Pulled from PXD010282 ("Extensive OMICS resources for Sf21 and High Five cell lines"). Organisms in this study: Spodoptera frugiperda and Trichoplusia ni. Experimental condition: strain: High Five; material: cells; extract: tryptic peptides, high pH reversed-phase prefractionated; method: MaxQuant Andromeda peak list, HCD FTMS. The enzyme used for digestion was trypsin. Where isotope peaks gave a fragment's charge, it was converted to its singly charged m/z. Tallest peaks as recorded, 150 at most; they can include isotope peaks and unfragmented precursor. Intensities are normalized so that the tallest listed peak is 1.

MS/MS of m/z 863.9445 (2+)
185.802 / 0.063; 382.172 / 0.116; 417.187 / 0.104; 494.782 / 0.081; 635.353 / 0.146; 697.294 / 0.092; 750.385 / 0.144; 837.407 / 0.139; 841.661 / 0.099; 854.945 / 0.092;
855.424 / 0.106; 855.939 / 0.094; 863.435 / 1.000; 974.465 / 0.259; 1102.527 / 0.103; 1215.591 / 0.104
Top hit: QVNGLLQHSDSPYIR 0.90
Elemental formula: C75H119N23O24
Share of listed intensity explained: 44%
Cleavages seen: 6 of 14
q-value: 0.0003
Matched peaks: 382.172 b4-17, 635.353 y5, 750.385 y6, 837.407 y7, 854.945 parent-18^2, 855.424 parent-17^2, 974.465 y8, 1102.527 y9, 1215.591 y10